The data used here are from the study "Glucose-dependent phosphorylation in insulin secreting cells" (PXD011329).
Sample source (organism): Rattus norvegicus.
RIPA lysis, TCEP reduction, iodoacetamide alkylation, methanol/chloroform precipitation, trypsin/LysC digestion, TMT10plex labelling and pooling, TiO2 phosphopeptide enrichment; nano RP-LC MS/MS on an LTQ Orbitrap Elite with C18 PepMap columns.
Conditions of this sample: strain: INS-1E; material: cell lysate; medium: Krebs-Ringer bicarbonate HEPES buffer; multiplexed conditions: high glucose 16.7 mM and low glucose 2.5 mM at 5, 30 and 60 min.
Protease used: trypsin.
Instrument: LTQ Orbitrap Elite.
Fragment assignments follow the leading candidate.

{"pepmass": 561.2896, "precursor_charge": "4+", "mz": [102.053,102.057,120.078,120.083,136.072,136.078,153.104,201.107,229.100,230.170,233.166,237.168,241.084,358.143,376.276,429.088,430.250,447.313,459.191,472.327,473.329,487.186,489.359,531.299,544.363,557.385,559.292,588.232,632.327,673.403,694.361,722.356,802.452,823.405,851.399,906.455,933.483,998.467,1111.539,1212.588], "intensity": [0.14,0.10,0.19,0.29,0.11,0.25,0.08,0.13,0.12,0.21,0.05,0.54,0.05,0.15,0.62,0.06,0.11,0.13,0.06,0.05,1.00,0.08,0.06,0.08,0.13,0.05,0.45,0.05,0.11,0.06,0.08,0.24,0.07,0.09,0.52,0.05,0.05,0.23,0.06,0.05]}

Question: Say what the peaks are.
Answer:
imm. F 120.08
imm. Y 136.08
PM-CO internal 201.11
PM internal 229.10
tag ion 230.17
y2++ 237.17
PME internal 358.14
y1 376.28
b2 430.25
TPME internal 459.19
y2 473.33
PMEE internal 487.19
a3 531.30
y3 544.36
b3 559.29
y4 673.40
a4 694.36
b4 722.36
y5 802.45
a5 823.41
b5 851.40
y6 933.48
b6 998.47
b8 1212.59

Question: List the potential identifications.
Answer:
1. [+229.1629]-AEEYEFLTPMEEAPK[+229.1629] [99%]

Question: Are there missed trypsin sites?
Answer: No, none.